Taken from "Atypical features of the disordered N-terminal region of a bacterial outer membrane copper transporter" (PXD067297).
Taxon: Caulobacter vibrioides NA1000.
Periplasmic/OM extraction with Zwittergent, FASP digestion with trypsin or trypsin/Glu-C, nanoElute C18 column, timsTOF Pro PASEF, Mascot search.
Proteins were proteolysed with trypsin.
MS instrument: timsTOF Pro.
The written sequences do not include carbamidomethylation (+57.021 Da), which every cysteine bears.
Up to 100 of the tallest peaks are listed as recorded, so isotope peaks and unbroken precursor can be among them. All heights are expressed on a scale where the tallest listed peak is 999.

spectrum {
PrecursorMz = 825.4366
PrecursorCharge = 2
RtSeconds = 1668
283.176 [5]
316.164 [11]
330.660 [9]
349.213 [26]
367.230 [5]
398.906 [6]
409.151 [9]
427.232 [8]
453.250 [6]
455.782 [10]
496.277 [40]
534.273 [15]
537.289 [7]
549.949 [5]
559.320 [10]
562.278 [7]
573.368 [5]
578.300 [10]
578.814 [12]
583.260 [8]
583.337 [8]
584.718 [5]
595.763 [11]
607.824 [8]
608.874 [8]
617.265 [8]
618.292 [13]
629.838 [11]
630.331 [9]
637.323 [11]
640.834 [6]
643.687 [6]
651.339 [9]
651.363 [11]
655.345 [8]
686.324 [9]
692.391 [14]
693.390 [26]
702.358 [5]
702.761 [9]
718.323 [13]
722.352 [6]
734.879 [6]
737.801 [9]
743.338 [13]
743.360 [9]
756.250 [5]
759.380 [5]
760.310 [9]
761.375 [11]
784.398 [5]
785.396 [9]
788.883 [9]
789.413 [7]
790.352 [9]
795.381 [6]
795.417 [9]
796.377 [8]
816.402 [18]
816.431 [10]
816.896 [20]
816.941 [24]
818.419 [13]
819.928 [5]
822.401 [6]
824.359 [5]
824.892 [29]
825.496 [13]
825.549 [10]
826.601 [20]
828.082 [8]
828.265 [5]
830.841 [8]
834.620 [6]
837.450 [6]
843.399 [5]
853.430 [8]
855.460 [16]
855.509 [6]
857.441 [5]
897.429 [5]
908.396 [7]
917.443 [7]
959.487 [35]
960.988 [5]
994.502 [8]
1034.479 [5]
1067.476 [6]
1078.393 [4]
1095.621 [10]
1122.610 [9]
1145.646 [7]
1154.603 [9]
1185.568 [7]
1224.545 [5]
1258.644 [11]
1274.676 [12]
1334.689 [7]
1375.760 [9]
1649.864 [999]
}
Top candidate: AQVAGRPDYPVFTTK
Confidence: 85%
Close rivals: something unlisted [15%]
Chemical formula: C75H116N20O22 | Monoisotopic mass: 1648.8573 Da | Backbone bonds with an ion: 7 of 14 | Observed mass: 1648.859 Da | Residues the ladder does not order: A1-A4, P7-D8, P10-V11, T13-K15
Explained peaks: y3 at 349.213, y4 at 496.277, y6 at 692.391, y7 at 855.460, y9++ at 534.273, y11++ at 640.834, b5 at 427.232, b6 at 583.337, b8 at 795.417, b11 at 1154.603, b12++ at 651.339, y7-H2O at 837.450, precursor-H2O++ at 816.431, precursor at 1649.864